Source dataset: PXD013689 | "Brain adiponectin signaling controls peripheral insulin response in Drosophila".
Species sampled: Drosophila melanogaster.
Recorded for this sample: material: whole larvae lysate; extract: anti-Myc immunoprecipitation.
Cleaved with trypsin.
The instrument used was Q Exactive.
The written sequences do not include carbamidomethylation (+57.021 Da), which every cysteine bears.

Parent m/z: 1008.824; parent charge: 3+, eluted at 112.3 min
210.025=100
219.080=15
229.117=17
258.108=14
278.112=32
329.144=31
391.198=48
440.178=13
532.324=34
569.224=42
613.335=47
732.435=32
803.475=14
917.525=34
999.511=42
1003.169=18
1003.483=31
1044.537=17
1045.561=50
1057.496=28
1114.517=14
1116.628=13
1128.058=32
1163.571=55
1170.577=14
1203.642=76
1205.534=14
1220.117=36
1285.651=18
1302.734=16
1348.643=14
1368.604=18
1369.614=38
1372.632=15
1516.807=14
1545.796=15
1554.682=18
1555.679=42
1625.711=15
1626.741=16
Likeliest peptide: QAEQELADAH[+15.9949]EQLNEVSAQNASISAAKR
Match confidence: long shot
Measured neutral mass: 3023.450 Da
Fragment assignments: y12+ (1203.64); y22++ (1163.57); y10+ (1045.56); b5-NH3+ (569.22); y23++ (1220.12); y5+ (532.32); y9+ (917.53); y7+ (732.44); y21++ (1128.06); b3+ (329.14); precursor-NH3+++ (1003.17); int EV (229.12); y13+ (1302.73); y15+ (1545.80); y8+ (803.48); y25++ (1348.64); int EQ (258.11); b4-NH3+ (440.18); y11+ (1116.63)